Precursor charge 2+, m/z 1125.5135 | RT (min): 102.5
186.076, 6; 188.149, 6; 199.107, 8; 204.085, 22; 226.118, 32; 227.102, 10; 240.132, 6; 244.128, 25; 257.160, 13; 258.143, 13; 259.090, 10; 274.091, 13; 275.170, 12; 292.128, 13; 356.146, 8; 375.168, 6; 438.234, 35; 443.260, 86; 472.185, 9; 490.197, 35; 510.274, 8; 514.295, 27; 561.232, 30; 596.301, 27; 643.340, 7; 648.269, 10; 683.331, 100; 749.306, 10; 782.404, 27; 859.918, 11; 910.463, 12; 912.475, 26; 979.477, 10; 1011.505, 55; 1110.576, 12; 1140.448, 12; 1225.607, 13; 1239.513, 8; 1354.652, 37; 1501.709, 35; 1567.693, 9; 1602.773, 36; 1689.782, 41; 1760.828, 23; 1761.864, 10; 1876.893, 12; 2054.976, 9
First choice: MDKN[Deamidated]ASTFEDVTQVSSAYQK
Confidence in the match: highly likely
Elemental formula: C95H148N24O37S
Theoretical neutral mass: 2249.0158 Da
Matched intensity: 67%
Backbone bonds with an ion: 15 of 19
Organism: Macaca mulatta
Order taken from the database: M1-K3, S16-A17, Q19-K20
Explained peaks:
275.170,y2
438.234,y3
596.301,y5
683.331,y6
782.404,y7
910.463,y8
1011.505,y9
1110.576,y10
1225.607,y11
1354.652,y12
1501.709,y13
1602.773,y14
1689.782,y15
1760.828,y16
375.168,b3
490.197,b4
561.232,b5
648.269,b6
749.306,b7
1140.448,b10
1239.513,b11
1567.693,b14
257.160,y2-18
258.143,y2-17
472.185,b4-18
244.128,internal DK
292.128,internal YQ

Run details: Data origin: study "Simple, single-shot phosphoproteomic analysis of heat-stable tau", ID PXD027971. Species listed for the study: Macaca mulatta and Rattus norvegicus. Sample details: material: dorsolateral prefrontal cortex; time: 19.5 years of age; age group: aged, low tau phosphorylation; extract: heat-stable fraction, total lysate (unenriched). Proteolysis: trypsin. What were the spectra measured on? Q Exactive.